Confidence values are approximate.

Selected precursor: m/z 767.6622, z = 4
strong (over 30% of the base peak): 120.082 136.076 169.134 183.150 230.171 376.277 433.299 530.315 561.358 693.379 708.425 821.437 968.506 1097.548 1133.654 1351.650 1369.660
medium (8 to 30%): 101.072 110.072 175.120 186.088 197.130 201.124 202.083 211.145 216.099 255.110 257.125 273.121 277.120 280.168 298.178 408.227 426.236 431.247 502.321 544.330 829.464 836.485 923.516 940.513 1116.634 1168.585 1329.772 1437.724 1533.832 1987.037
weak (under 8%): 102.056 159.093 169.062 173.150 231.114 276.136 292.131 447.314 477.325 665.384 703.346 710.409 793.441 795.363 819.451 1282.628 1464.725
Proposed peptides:
* [TMT6plex]-SNVYQFEANSLAGQPVPLSQFQGK[TMT6plex], 99%
Modified residues: a TMT 6/10/11-plex tag on the N-terminus and a TMT 6/10/11-plex tag on K24; Calculated mass: 3066.6180 Da; Mass error: +0.5 ppm; Share of listed intensity explained: 91%; Cleavages seen: 17 of 23; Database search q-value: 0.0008; Source protein: Glutathione peroxidase (H16_A3102, Q0K744); Residues: 2-25; Species: Cupriavidus necator; Precursor neutral mass: 3066.620 Da
Labelled peaks:
376.277: y1
433.299: y2
561.358: y3
708.425: y4
836.485: y5
923.516: y6
1133.654: y8
1329.772: y10
431.247: b2
530.315: b3
693.379: b4
821.437: b5
968.506: b6
1097.548: b7
1168.585: b8
1282.628: b9
1369.660: b10
544.330: y3-NH3
819.451: y5-NH3
1116.634: y8-NH3
1351.650: b10-H2O
1464.725: b11-H2O
502.321: a3
665.384: a4
793.441: a5
940.513: a6
169.134: PV-CO internal
183.150: PL-CO internal
186.088: AN internal
197.130: PV internal
201.124: SL internal
202.083: NS internal
211.145: PL internal
216.099: SQ internal
255.110: ANS-H2O internal
257.125: AGQ internal
273.121: ANS internal
276.136: QF internal
277.120: FE internal
280.168: PLS-H2O internal
292.131: YQ internal
298.178: PLS internal
426.236: PLSQ internal
101.072: imm. Q
102.056: imm. E
120.082: imm. F
136.076: imm. Y
230.171: whole tag

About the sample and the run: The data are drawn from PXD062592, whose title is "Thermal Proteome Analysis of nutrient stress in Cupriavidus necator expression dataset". The specimen is from Cupriavidus necator H16. Conditions of this sample: strain: H16; material: cells. Proteolysis was carried out with trypsin. Tandem mass spectra were obtained on Q Exactive. The software merged each recognised isotope cluster into one peak at charge 1.